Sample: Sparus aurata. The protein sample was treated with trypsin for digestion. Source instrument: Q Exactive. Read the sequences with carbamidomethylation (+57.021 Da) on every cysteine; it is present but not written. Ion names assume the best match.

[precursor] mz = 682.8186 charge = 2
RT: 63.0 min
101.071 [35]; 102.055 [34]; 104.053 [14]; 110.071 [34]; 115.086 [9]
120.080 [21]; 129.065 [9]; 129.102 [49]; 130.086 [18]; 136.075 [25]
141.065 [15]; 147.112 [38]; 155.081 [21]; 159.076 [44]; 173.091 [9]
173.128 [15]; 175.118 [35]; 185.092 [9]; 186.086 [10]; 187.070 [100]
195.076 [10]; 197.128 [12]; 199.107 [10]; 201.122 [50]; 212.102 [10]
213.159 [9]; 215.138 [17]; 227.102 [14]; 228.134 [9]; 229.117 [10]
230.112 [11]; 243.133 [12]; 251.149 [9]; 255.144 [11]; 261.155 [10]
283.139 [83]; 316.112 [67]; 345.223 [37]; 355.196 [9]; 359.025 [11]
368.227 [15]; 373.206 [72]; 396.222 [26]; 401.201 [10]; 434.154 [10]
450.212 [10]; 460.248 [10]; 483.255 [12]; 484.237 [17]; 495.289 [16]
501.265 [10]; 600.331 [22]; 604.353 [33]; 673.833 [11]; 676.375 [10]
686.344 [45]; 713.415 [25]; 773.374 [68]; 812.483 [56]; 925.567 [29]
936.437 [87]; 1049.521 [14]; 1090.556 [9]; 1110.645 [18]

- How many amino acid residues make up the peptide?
  It contains 12 residues.

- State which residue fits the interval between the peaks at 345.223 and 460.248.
  Observed difference: 115.025. Matching residue: aspartate (D). Residue mass: 115.027.

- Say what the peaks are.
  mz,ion
175.118,y1
345.223,y3
460.248,y4
686.344,y6
773.374,y7
936.437,y8
1049.521,y9
187.070,b2
316.112,b3
159.076,a2
102.055,imm. E
136.075,imm. Y

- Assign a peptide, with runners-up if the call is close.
  GEEIYSPEDGIR [very strong]
Likely interfering peptide: ASPGQIVIVQPEK, charge 2, m/z 683.39; its peaks: y1 147.112, y3 373.206, y4 501.265, y5 600.331, y6 713.415, y7 812.483, y8 925.567, y10 1110.645